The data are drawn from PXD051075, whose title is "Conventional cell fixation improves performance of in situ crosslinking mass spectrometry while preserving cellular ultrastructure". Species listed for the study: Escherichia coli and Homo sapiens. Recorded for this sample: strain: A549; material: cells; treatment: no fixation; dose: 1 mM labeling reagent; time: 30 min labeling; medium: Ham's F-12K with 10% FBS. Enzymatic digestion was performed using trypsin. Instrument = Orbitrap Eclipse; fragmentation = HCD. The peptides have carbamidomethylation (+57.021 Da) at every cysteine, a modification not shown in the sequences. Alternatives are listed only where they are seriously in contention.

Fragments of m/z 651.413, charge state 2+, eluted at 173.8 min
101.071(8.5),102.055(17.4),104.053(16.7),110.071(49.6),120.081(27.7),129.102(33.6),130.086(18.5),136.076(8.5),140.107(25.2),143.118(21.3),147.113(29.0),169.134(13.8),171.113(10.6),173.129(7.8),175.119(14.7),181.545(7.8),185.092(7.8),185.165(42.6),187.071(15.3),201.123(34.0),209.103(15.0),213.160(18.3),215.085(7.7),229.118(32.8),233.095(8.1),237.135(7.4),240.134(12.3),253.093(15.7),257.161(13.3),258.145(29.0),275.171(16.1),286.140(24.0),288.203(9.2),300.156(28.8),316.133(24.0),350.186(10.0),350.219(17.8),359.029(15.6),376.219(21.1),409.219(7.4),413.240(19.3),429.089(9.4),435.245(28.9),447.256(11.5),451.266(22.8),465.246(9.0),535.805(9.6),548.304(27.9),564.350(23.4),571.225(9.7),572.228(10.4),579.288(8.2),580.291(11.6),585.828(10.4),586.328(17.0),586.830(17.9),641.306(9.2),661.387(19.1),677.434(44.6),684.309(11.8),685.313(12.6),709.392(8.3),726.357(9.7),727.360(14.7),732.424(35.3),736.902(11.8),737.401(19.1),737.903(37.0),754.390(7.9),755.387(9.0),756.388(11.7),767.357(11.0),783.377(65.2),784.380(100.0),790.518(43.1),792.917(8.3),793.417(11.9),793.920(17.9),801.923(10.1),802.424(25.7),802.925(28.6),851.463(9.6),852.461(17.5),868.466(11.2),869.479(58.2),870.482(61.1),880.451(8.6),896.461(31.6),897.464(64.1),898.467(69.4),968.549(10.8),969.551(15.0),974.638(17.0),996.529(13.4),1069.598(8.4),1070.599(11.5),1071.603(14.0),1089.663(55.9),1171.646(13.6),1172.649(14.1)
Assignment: VLDK[Propionyl]LLLYLR
Probability correct: 40%
Assignments:
| m/z | ion |
|---|---|
| 175.119 | y1 |
| 288.203 | y2 |
| 451.266 | y3 |
| 564.350 | y4 |
| 677.434 | y5 |
| 790.518 | y6 |
| 974.638 | y7 |
| 1089.663 | y8 |
| 213.160 | b2 |
| 185.165 | a2 |
| 136.076 | imm(Y) |